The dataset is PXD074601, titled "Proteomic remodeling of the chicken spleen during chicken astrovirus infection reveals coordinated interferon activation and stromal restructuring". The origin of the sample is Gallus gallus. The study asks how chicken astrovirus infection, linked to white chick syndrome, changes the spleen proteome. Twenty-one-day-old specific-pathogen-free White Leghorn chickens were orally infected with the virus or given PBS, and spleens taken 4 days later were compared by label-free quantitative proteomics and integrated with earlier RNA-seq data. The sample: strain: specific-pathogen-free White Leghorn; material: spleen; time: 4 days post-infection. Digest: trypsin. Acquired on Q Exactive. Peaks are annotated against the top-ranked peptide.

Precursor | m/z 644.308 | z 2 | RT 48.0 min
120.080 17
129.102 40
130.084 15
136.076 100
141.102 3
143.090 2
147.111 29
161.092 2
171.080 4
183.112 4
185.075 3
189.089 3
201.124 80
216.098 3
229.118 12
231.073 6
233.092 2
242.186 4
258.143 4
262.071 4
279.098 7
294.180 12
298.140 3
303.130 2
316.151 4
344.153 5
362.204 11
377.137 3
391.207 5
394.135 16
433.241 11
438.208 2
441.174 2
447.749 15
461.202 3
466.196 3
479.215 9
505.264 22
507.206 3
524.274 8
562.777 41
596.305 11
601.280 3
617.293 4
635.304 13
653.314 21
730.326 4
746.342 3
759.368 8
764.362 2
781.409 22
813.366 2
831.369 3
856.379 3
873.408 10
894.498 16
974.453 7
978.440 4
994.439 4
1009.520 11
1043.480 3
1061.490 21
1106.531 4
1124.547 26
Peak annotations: 147.111 is y1 +K; 294.180 is y2 +F; 524.274 is y4 +ET; 653.314 is y5 +E; 781.409 is y6 +K; 391.207 is y6^2+; 894.498 is y7 +L; 447.749 is y7^2+; 1009.520 is y8 +D; 505.264 is y8^2+; 1124.547 is y9 +N(deam); 562.777 is y9^2+; 279.098 is b2 +YN(deam); 507.206 is b4 +DL; 635.304 is b5 +K; 994.439 is b8 +EET; 129.102 is y1-H2O; 1106.531 is y9-H2O; 262.071 is b2-NH3; 617.293 is b5-H2O; 746.342 is b6-H2O; 479.215 is a4; 201.124 is internal DL-CO; 229.118 is internal DL; 242.186 is internal LK; 258.143 is internal KE; 120.080 is immonium F; 136.076 is immonium Y
Proposed peptide: YN(deam)DLKEETFK (99%)
Chemical formula: C58H86N12O21
Bond coverage: 8 of 9
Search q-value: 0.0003
Source protein: Albumin (ALB, P19121)
Position in protein: 38-47
Species: Gallus gallus
Precursor neutral mass: 1286.601 Da
Residues whose order the peaks leave open: E7-T8